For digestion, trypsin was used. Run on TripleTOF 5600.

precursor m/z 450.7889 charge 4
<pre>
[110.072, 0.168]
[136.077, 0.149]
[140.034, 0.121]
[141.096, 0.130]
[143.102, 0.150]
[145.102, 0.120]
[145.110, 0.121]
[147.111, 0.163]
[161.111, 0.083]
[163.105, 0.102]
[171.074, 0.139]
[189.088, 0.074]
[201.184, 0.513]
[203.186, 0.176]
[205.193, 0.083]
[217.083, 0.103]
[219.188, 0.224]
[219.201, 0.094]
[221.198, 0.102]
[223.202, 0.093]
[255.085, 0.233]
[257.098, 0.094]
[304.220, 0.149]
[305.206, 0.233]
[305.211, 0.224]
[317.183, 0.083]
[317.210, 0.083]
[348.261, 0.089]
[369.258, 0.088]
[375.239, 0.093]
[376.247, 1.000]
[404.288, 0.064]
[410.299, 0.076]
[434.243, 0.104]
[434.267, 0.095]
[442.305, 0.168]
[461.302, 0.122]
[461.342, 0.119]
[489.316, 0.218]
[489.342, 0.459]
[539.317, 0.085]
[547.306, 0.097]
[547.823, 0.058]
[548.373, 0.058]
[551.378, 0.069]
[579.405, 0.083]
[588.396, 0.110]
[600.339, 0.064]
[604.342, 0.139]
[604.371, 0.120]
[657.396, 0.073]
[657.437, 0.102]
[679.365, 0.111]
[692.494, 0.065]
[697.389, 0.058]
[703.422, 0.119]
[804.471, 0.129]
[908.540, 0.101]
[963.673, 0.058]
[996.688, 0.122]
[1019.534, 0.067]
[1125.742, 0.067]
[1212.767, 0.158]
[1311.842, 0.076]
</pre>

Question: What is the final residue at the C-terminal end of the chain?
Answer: Lysine (K)

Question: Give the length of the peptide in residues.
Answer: It contains 8 residues.

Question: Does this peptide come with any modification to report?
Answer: Yes, specifically an iTRAQ 8-plex tag on the N-terminus, an iTRAQ 8-plex tag on K7 and an iTRAQ 8-plex tag on K8.

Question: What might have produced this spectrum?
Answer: [+304.2054]-ALVSELK[+304.2054]K[+304.2054]
Assignment confidence: confident

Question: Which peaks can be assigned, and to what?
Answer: 305.211 = intact tag, 348.261 = a1, 376.247 = b1, 442.305 = y2(2+), 461.342 = a2, 489.342 = b2, 588.396 = b3, 804.471 = b5, 996.688 = y3, 1125.742 = y4, 1212.767 = y5, 1311.842 = y6

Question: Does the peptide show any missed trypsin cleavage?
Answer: 1; cleavage was missed after K7.

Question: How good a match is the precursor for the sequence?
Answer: The mass error is -21.3 ppm, as the calculated m/z is 450.7985.

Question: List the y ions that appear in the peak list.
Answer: y2, y3, y4, y5 and y6.